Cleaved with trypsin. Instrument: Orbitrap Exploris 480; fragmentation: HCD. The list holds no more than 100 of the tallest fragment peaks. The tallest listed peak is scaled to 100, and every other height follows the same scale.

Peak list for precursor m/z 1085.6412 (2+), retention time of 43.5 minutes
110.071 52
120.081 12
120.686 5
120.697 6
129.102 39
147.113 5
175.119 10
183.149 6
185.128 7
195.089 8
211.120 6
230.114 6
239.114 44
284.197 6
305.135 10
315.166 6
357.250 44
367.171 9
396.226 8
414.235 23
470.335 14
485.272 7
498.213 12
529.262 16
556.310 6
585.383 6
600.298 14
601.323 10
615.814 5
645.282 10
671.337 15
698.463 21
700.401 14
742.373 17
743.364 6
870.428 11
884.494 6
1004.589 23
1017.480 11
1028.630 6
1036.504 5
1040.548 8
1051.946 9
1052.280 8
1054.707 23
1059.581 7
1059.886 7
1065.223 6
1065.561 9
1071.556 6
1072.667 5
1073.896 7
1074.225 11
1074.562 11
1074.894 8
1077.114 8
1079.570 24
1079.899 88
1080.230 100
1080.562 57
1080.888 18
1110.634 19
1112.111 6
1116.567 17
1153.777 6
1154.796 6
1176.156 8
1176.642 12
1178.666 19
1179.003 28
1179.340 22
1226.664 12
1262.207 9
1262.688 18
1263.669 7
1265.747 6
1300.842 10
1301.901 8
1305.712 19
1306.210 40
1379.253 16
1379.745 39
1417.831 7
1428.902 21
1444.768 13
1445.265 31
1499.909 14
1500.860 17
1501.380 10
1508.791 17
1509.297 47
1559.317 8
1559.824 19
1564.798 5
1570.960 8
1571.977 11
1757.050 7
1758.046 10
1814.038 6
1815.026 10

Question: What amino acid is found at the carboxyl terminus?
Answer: K = lysine.

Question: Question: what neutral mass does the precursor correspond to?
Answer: 2169.268 Da. Working: subtract the proton mass 1.00728 from the m/z, then multiply by 2.

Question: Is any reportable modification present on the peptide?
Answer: The answer is no.

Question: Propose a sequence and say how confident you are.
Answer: DAKVDAAAGAFVPFKLVLPLK
ID confidence: 99%

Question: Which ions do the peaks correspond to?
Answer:
- 147.113: y1
- 357.250: y3
- 470.335: y4
- 1054.707: y9
- 1153.777: y10
- 1300.842: y11
- 1428.902: y13
- 1570.960: y15
- 1757.050: y17
- 315.166: b3
- 414.235: b4
- 529.262: b5
- 600.298: b6
- 671.337: b7
- 742.373: b8
- 870.428: b10
- 1116.567: b12
- 1814.038: b18
- 129.102: y1-H2O
- 396.226: b4-H2O
- 1077.114: prec-NH3^2
- 698.463: PFKLVL internal
- 120.081: immonium F
- 1758.046: y17+i
- 1815.026: b18+i

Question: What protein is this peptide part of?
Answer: Cell division protein FtsA (Amuc_1101, B2UR42), residues 565 to 585.

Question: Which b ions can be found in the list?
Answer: b3, b4, b5, b6, b7, b8, b10, b12 and b18.

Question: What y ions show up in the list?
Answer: y1, y3, y4, y9, y10, y11, y13, y15 and y17.

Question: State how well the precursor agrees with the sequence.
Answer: theoretical_mz=1085.6354; error=+5.4 ppm.